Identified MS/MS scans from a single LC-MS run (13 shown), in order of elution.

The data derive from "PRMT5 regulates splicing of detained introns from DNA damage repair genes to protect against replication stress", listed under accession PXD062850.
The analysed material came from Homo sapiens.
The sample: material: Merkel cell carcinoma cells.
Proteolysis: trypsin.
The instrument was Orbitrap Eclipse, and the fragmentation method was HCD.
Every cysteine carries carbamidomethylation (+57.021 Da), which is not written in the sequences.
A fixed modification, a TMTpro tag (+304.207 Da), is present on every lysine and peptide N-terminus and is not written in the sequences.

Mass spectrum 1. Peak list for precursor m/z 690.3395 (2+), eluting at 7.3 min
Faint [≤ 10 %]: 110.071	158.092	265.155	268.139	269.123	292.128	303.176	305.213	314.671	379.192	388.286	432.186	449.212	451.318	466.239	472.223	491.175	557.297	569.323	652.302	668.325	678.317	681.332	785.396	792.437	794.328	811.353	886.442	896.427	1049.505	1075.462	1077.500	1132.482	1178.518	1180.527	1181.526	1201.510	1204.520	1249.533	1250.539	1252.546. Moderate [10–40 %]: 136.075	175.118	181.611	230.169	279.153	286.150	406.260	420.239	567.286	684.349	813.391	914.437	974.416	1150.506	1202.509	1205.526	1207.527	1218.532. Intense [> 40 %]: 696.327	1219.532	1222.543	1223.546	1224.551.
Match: TYDETYQR
ID confidence: 99%
Could also be: none close
Calculated mass: 1378.6689 Da
Error: -3.3 ppm
Precursor neutral mass: 1378.664 Da
Stretches of unproven order: none
What each peak is:
136.08 immonium Y
158.09 y1-NH3
175.12 y1
286.15 y2-NH3
303.18 y2
305.21 intact tag
406.26 b1
449.21 y3-NH3
466.24 y3
567.29 y4
569.32 b2
678.32 y5-H2O
681.33 prec-H2O^2+
684.35 b3
696.33 y5
785.40 a4
794.33 y6-NH3
811.35 y6
813.39 b4
886.44 a5
896.43 b5-H2O
914.44 b5
974.42 y7
1049.51 a6
1077.50 b6

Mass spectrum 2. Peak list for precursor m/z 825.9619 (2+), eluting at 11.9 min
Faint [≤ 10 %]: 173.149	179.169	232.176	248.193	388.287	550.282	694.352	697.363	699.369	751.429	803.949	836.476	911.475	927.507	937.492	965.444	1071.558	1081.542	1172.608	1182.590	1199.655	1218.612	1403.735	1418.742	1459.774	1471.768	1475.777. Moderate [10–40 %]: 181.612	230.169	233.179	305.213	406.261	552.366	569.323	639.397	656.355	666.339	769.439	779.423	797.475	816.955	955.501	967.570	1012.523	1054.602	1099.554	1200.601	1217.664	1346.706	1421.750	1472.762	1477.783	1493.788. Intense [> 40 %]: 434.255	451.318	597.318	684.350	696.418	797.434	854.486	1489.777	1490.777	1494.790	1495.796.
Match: EYSIGTGSTK
ID confidence: 99%
Could also be: none close
Calculated mass: 1649.9121 Da
Error: -1.8 ppm
Precursor neutral mass: 1649.909 Da
Stretches of unproven order: G5-T6
What each peak is:
305.21 intact tag
406.26 a1
434.26 b1
451.32 y1
552.37 y2
569.32 a2
597.32 b2
639.40 y3
656.36 a3
666.34 b3-H2O
684.35 b3
696.42 y4
769.44 a4
779.42 b4-H2O
797.43 b4
816.96 prec-H2O^2+
836.48 y6-H2O
854.49 y6
927.51 a6
937.49 b6-H2O
955.50 b6
967.57 y7
1012.52 b7
1054.60 y8
1071.56 a8
1081.54 b8-H2O
1099.55 b8
1172.61 a9
1182.59 b9-H2O
1199.66 y9-H2O
1200.60 b9
1217.66 y9

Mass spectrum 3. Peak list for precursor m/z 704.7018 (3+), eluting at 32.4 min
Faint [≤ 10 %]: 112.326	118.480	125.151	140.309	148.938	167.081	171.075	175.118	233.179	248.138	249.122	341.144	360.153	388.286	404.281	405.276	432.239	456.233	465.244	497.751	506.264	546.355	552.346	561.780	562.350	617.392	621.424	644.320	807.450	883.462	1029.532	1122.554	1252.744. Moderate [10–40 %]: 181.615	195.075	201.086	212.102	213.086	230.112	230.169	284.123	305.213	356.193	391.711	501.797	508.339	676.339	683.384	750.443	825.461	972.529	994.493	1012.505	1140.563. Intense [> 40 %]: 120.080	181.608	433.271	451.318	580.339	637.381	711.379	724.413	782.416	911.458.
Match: QFMAETQFTSGEK
ID confidence: 99%
Could also be: none close
Calculated mass: 2111.0854 Da
Error: -0.9 ppm
Precursor neutral mass: 2111.084 Da
Stretches of unproven order: G11-E12
What each peak is:
120.08 immonium F
201.09 internal-AE
212.10 internal-TQ-H2O
230.11 internal-TQ
249.12 internal-FT
305.21 intact tag
405.28 a1
433.27 b1
451.32 y1
552.35 a2
562.35 y2-H2O
580.34 b2
637.38 y3
683.38 a3
711.38 b3
724.41 y4
782.42 b4
807.45 y5-H2O
825.46 y5
883.46 a5
911.46 b5
972.53 y6
994.49 b6-H2O
1012.51 b6
1122.55 b7-H2O
1140.56 b7

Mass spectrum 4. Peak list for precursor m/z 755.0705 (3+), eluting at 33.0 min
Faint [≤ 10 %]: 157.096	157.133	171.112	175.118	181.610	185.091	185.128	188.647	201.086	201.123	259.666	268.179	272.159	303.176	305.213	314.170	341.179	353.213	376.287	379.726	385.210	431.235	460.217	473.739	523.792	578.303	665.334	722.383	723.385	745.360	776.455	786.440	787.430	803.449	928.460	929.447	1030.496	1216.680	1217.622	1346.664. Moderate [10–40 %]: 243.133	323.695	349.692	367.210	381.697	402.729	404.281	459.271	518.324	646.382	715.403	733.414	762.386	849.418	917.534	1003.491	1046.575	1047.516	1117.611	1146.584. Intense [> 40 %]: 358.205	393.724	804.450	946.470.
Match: VNQSALEAVTPSPSFQQR
ID confidence: 99%
Could also be: none close
Calculated mass: 2262.1929 Da
Error: -1.4 ppm
Precursor neutral mass: 2262.190 Da
Stretches of unproven order: none
What each peak is:
157.10 internal-PS-CO
157.13 internal-AL-CO
171.11 internal-AV
175.12 y1
185.09 internal-PS
185.13 internal-AL
201.09 internal-EA
201.12 internal-VT
243.13 internal-LE
272.16 internal-SAL
303.18 y2
305.21 intact tag
314.17 internal-ALE
376.29 a1
381.70 y6^2+
404.28 b1
431.24 y3
460.22 internal-PSFQ
473.74 y8^2+
518.32 b2
578.30 y4
646.38 b3
665.33 y5
715.40 b4-H2O
733.41 b4
745.36 y6-NH3
762.39 y6
776.46 a5
786.44 b5-H2O
787.43 b5-NH3
804.45 b5
849.42 y7
917.53 b6
928.46 y8-H2O
929.45 y8-NH3
946.47 y8
1030.50 y9-NH3
1046.58 b7
1047.52 y9
1117.61 b8
1146.58 y10
1216.68 b9
1217.62 y11
1346.66 y12

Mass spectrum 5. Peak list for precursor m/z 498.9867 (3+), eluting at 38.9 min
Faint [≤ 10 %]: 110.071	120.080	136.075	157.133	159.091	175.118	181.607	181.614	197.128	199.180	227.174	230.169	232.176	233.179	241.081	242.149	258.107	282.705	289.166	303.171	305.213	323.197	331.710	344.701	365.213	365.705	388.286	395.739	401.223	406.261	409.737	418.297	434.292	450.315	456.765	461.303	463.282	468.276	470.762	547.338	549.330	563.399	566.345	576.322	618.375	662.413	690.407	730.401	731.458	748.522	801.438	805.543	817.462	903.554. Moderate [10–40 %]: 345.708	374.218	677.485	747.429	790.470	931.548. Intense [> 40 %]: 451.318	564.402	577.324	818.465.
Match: TGNLGALIK
ID confidence: 99%
Could also be: none close
Calculated mass: 1493.9427 Da
Error: -2.9 ppm
Precursor neutral mass: 1493.938 Da
Stretches of unproven order: none
What each peak is:
199.18 internal-LI-CO
227.17 internal-LI
242.15 internal-LGA
282.71 y2^2+
305.21 intact tag
406.26 b1
434.29 y1-NH3
451.32 y1
463.28 b2
549.33 a3
564.40 y2
577.32 b3
662.41 a4
677.49 y3
690.41 b4
730.40 b5-NH3
747.43 b5
748.52 y4
790.47 a6
801.44 b6-NH3
805.54 y5
818.47 b6
903.55 a7
931.55 b7

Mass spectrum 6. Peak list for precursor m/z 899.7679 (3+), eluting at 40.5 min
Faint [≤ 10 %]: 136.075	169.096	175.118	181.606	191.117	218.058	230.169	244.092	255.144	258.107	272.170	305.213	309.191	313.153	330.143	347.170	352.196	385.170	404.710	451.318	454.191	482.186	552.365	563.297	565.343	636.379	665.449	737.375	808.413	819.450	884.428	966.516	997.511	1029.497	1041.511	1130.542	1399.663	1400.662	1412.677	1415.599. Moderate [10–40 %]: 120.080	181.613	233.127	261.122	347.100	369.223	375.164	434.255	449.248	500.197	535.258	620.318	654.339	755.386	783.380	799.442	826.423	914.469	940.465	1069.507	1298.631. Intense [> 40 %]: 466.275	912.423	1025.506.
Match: EEGYELPYNPATDDYAVPPPR
ID confidence: 99%
Could also be: none close
Calculated mass: 2696.2931 Da
Error: -4.1 ppm
Precursor neutral mass: 2696.282 Da
Stretches of unproven order: P7-Y8, P10-A11
What each peak is:
136.08 immonium Y
169.10 internal-PA
175.12 y1
233.13 internal-PY-CO
255.14 y2-NH3
261.12 internal-PY
272.17 y2
305.21 intact tag
352.20 y3-NH3
369.22 y3
375.16 internal-PYN
385.17 internal-PATD
434.26 b1
449.25 y4-NH3
466.28 y4
500.20 internal-PATDD
563.30 b2
565.34 y5
620.32 b3
636.38 y6
755.39 a4
783.38 b4
799.44 y7
884.43 y16-H2O^2+
912.42 b5
914.47 y8
997.51 a6
1025.51 b6
1029.50 y9
1130.54 y10
1298.63 y12
1399.66 b9
1400.66 b9 13C
1412.68 y13

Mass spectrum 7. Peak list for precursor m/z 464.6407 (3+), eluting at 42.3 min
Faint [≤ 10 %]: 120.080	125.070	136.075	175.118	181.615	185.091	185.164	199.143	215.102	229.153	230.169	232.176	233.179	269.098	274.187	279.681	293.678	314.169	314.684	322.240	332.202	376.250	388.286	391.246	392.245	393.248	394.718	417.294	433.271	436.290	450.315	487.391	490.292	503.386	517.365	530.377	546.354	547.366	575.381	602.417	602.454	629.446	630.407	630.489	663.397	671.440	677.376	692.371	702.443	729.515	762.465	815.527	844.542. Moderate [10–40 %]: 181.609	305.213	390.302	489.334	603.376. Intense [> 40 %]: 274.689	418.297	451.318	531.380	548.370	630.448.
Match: LLVVDPK
ID confidence: 98%
Could also be: none close
Calculated mass: 1390.9045 Da
Error: -3.0 ppm
Precursor neutral mass: 1390.900 Da
Stretches of unproven order: none
What each peak is:
199.14 internal-VV
215.10 internal-VD
274.69 y2^2+
305.21 intact tag
314.17 internal-VVD
332.20 y3^2+
390.30 a1
418.30 b1
451.32 y1
503.39 a2
531.38 b2
548.37 y2
602.45 a3
630.45 b3
663.40 y3
729.52 b4
762.47 y4
844.54 b5

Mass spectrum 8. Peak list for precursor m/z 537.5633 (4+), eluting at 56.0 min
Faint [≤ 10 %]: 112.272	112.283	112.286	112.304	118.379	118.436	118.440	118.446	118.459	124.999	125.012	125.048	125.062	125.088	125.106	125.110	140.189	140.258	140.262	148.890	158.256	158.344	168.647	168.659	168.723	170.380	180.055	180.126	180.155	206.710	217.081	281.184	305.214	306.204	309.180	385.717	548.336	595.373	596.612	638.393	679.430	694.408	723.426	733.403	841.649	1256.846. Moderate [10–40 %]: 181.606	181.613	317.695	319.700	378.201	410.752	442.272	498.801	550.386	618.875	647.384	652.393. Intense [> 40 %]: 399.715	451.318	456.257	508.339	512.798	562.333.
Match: HPVCLLVLGMAGSGK
ID confidence: 99%
Could also be: none close
Calculated mass: 2146.2252 Da
Error: -0.5 ppm
Precursor neutral mass: 2146.224 Da
Stretches of unproven order: P2-V3
What each peak is:
305.21 intact tag
317.70 y4-H2O^2+
319.70 b3^2+
399.72 b4^2+
442.27 b1
451.32 y1
456.26 b5^2+
508.34 y2
512.80 b6^2+
562.33 b7^2+
595.37 y3
618.88 b8^2+
638.39 b3
647.38 b9^2+
652.39 y4
723.43 y5

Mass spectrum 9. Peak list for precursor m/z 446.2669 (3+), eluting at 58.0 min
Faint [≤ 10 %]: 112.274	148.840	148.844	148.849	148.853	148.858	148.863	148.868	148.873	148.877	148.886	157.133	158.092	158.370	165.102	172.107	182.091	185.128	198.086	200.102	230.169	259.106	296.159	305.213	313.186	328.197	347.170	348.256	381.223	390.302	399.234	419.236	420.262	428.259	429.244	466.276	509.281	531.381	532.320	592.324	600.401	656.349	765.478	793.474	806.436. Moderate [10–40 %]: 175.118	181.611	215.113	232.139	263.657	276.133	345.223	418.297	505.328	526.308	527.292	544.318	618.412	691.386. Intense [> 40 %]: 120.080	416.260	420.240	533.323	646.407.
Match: DLLFQALGR
ID confidence: 99%
Could also be: none close
Calculated mass: 1335.7835 Da
Error: -3.5 ppm
Precursor neutral mass: 1335.779 Da
Stretches of unproven order: none
What each peak is:
120.08 immonium F
157.13 internal-AL-CO
158.09 y1-NH3
172.11 internal-QA-CO
175.12 y1
185.13 internal-AL
200.10 internal-QA
215.11 y2-NH3
232.14 y2
276.13 internal-FQ
305.21 intact tag
313.19 internal-QAL
328.20 y3-NH3
345.22 y3
347.17 internal-FQA
399.23 y4-NH3
416.26 y4
420.24 b1
505.33 a2
527.29 y5-NH3
533.32 b2
544.32 y5
618.41 a3
646.41 b3
691.39 y6
765.48 a4
793.47 b4

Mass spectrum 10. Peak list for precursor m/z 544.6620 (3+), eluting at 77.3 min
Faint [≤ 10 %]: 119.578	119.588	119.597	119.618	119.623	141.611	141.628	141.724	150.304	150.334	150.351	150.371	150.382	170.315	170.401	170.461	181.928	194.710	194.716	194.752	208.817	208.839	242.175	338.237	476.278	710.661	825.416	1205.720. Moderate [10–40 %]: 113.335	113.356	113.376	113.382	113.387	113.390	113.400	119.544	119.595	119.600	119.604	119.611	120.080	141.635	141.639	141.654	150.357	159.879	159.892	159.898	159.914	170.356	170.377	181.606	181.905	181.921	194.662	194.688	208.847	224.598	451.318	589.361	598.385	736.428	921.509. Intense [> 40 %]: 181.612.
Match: GNIFANLFK
ID confidence: 99%
Could also be: none close
Calculated mass: 1630.9692 Da
Error: -3.1 ppm
Precursor neutral mass: 1630.964 Da
Stretches of unproven order: G1-N2, A5-N6
What each peak is:
120.08 immonium F
451.32 y1
476.28 b2
589.36 b3
598.39 y2
736.43 b4
921.51 b6

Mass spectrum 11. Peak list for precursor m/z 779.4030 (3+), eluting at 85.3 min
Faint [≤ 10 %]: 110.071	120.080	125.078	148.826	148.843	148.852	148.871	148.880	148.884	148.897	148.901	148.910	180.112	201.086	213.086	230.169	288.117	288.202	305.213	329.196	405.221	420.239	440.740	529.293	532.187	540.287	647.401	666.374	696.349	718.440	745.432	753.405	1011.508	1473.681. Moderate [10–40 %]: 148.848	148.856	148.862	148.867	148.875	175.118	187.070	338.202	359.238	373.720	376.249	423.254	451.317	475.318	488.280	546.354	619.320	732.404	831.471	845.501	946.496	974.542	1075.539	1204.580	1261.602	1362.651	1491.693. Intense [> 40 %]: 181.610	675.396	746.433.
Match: AVAEAVETGEEDVIMEALR
ID confidence: 99%
Could also be: none close
Calculated mass: 2335.1902 Da
Error: -1.3 ppm
Precursor neutral mass: 2335.187 Da
Stretches of unproven order: none
What each peak is:
175.12 y1
187.07 internal-GE
201.09 internal-AE
288.12 internal-ETG
288.20 y2
305.21 intact tag
359.24 y3
376.25 b1
475.32 b2
488.28 y4
546.35 b3
619.32 y5
647.40 a4
675.40 b4
718.44 a5
732.40 y6
746.43 b5
831.47 y7
845.50 b6
946.50 y8
974.54 b7
1075.54 y9
1204.58 y10
1261.60 y11
1362.65 y12
1473.68 y13-H2O
1491.69 y13

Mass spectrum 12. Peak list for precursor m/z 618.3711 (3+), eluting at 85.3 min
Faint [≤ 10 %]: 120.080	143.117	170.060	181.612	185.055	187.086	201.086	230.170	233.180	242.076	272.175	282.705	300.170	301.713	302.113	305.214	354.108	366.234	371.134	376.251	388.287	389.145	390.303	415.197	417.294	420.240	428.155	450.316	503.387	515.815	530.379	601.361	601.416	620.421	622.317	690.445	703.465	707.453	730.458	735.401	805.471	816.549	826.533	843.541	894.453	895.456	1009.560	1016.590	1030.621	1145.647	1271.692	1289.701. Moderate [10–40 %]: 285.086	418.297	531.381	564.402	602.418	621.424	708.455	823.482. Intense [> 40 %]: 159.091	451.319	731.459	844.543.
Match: LIAELWDSGIK
ID confidence: 99%
Could also be: none close
Calculated mass: 1852.0955 Da
Error: -2.2 ppm
Precursor neutral mass: 1852.091 Da
Stretches of unproven order: none
What each peak is:
159.09 immonium W
201.09 internal-AE
272.18 internal-LW-CO
282.71 y2^2+
300.17 internal-LW
302.11 internal-WD
305.21 intact tag
371.13 internal-WDS-H2O
389.15 internal-WDS
390.30 a1
415.20 internal-LWD
418.30 b1
451.32 y1
503.39 a2
531.38 b2
564.40 y2
602.42 b3
621.42 y3
690.45 y4-H2O
703.47 a4
708.46 y4
731.46 b4
805.47 y5-H2O
816.55 a5
823.48 y5
826.53 b5-H2O
844.54 b5
1009.56 y6
1030.62 b6
1145.65 b7
1271.69 b9-H2O
1289.70 b9

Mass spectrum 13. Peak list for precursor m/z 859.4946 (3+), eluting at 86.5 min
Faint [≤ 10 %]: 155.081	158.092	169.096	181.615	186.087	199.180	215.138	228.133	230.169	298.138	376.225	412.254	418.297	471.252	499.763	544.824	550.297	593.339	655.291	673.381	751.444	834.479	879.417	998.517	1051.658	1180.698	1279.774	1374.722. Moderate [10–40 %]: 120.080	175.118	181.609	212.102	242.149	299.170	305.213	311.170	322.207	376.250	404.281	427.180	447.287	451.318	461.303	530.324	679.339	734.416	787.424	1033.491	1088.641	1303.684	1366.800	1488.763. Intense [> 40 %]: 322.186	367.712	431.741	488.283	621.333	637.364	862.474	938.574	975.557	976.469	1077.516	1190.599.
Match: AAPENPGGVLSVELPGLLAQLAR
ID confidence: 90%
Could also be: none close
Calculated mass: 2575.4658 Da
Error: -1.5 ppm
Precursor neutral mass: 2575.462 Da
Stretches of unproven order: P3-E4, P6-G8, V9-L10, P15-A22
What each peak is:
158.09 y1-NH3
175.12 y1
305.21 intact tag
376.25 b1
447.29 b2
673.38 b4
734.42 y22^3+
787.42 b5
938.57 y9
998.52 b8
1051.66 y10
1180.70 y11
1279.77 y12
1366.80 y13